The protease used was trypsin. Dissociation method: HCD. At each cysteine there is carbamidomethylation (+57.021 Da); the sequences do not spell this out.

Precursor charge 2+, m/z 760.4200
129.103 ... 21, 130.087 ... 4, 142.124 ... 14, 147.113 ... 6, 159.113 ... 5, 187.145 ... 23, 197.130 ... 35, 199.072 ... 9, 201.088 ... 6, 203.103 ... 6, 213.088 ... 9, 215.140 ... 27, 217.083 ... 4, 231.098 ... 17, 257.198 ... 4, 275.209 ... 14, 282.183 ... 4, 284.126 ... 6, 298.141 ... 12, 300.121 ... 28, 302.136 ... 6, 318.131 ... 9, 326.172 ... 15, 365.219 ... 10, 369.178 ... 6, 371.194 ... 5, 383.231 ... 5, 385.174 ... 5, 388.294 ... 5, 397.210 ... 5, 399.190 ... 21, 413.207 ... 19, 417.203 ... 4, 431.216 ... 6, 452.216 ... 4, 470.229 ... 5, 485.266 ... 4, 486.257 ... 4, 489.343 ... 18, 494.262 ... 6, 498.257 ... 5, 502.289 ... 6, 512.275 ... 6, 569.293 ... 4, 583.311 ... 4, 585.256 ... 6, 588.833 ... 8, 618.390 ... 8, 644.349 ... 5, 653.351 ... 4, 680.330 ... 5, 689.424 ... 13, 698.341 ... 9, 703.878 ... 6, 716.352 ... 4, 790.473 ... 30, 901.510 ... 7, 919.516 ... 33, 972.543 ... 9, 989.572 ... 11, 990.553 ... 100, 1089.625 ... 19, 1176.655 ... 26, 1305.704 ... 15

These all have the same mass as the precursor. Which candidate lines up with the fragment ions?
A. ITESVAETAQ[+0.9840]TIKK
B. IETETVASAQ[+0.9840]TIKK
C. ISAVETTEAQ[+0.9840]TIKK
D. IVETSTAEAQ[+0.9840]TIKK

The answer is A.

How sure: 0.99
Assignments: 990.553 is y9, 197.130 is b2-H2O, 919.516 is y8, 790.473 is y7, 300.121 is internal-TES-H2O, 215.140 is b2, 1176.655 is y11, 187.145 is a2, 129.103 is y1-H2O, 1089.625 is y10, 413.207 is b4-H2O, 489.343 is y4, 231.098 is internal-TE, 1305.704 is y12, 326.172 is b3-H2O, 275.209 is y2, 689.424 is y6, 199.072 is internal-ES-H2O, 318.131 is internal-TES, 213.088 is internal-TE-H2O, 972.543 is y9-H2O, 618.390 is y5, 588.833 is y11++, 901.510 is y8-H2O, 703.878 is y13++, 203.103 is internal-TE-CO, 512.275 is b5-H2O, 431.216 is b4, 284.126 is internal-AET-H2O, 147.113 is y1, 302.136 is internal-AET, 201.088 is internal-AE, 388.294 is y3, 644.349 is y12-H2O++, 130.087 is y1-NH3, 257.198 is y2-H2O, 217.083 is internal-ES, 653.351 is y12++, 583.311 is b6-H2O, 417.203 is internal-TESV